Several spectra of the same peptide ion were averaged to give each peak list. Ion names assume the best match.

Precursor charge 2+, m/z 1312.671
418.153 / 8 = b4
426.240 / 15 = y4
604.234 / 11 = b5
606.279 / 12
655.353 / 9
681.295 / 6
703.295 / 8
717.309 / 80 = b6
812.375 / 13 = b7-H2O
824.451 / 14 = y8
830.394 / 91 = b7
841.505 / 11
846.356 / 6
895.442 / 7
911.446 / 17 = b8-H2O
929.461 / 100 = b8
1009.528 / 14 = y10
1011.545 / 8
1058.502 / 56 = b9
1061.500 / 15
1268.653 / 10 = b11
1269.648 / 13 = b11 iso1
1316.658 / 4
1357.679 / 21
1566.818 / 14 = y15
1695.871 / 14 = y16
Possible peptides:
  DSSQWLIVEPLPSYGQGLDLPGPR (confidence 0.90)
Modifications: none
Elemental formula: C119H182N30O37
Calculated monoisotopic mass: 2623.3282 Da
Explained intensity: 82%
Backbone bonds with an ion: 10 of 23
Residues whose order the peaks leave open: D1-Q4, P10-L11, P12-Y14, G15-Q16, G17-L20, P21-R24

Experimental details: The sample analysed here came from Zea mays. Ions fragmented via CID.